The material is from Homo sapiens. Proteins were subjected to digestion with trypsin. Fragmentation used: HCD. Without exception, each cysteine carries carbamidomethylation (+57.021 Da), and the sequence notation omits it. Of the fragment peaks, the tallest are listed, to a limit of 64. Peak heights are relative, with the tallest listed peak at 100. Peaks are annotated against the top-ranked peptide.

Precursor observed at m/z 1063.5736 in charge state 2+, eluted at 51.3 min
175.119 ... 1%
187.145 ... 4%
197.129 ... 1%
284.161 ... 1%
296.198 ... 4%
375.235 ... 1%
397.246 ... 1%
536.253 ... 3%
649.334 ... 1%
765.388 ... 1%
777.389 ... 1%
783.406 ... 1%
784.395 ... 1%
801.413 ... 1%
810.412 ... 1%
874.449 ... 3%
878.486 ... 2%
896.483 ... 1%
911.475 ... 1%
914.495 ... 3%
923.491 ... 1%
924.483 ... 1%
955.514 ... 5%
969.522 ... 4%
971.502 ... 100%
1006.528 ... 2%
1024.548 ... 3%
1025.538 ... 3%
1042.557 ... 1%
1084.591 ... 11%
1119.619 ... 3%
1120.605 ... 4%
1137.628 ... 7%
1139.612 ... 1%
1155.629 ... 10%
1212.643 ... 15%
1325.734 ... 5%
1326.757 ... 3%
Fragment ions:
mz,ion
175.12,y1
187.15,a2
197.13,b2-H2O
284.16,b3-H2O
375.24,y3
397.25,b4-H2O
777.39,y6
783.41,b8-H2O
784.40,b8-NH3
801.41,b8
874.45,y7
896.48,b9-H2O
914.50,b9
971.50,b10
1024.55,b11-H2O
1025.54,b11-NH3
1042.56,b11
1084.59,y9
1137.63,b12-H2O
1155.63,b12
1212.64,y11
1325.73,y12
Peptide call: TLSLSGNQLGALPPQ(deam)LCSLR 0.90
Modified residues: deamidation on Q15; Theoretical neutral mass: 2125.1201 Da; Precursor error: +5.9 ppm; Precursor neutral mass: 2125.133 Da